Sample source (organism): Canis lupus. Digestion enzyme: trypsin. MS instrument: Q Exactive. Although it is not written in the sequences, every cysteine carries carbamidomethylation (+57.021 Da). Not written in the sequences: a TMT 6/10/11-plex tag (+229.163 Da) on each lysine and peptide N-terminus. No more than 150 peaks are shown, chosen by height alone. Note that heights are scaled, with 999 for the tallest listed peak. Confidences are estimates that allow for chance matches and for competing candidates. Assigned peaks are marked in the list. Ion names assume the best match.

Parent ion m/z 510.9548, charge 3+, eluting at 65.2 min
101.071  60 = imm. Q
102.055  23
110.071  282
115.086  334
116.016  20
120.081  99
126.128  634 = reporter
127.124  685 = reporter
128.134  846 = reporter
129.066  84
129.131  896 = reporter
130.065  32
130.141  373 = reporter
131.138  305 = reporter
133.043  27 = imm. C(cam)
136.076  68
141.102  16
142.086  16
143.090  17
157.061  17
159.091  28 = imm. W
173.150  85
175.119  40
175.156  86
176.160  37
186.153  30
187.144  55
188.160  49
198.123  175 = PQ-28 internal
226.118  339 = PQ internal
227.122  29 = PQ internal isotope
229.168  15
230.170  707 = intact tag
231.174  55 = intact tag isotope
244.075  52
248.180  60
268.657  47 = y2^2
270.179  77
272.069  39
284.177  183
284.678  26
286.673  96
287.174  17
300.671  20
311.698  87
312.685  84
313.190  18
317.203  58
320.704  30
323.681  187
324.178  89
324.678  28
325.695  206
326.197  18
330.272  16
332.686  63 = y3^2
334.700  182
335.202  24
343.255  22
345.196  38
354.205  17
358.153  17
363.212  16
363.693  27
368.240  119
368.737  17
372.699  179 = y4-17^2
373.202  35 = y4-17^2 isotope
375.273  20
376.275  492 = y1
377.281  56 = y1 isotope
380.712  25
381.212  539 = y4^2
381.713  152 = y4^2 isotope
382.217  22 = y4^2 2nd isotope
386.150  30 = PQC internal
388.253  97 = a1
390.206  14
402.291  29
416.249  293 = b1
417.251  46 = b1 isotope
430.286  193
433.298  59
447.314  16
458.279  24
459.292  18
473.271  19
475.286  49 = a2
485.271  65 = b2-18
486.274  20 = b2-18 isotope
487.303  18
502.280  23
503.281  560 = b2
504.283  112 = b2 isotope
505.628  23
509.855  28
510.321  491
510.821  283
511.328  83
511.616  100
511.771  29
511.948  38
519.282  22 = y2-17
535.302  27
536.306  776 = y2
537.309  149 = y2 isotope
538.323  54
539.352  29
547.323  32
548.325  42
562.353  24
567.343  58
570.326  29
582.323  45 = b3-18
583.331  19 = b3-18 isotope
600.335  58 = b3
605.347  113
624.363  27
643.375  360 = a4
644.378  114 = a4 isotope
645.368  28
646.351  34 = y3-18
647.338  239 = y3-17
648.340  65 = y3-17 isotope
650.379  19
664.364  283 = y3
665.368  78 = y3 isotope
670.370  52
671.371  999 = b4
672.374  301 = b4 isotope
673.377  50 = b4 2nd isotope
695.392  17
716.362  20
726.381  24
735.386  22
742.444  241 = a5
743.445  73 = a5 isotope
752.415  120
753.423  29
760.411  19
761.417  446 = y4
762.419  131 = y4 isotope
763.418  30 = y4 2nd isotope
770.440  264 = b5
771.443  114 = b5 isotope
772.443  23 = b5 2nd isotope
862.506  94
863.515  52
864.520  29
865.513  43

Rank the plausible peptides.
WSPAVPQCK, very high, 99%

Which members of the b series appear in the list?
b1, b2, b3, b4 and b5.

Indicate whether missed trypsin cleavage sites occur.
None.

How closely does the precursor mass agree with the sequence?
Taking 510.9549 as the calculated m/z, the error equals -0.3 ppm.

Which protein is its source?
Complement component 4 binding protein alpha (LOC100855476, A0A8C0YYV5), residues 482 to 490; the same sequence is also encoded elsewhere (other genes: 3).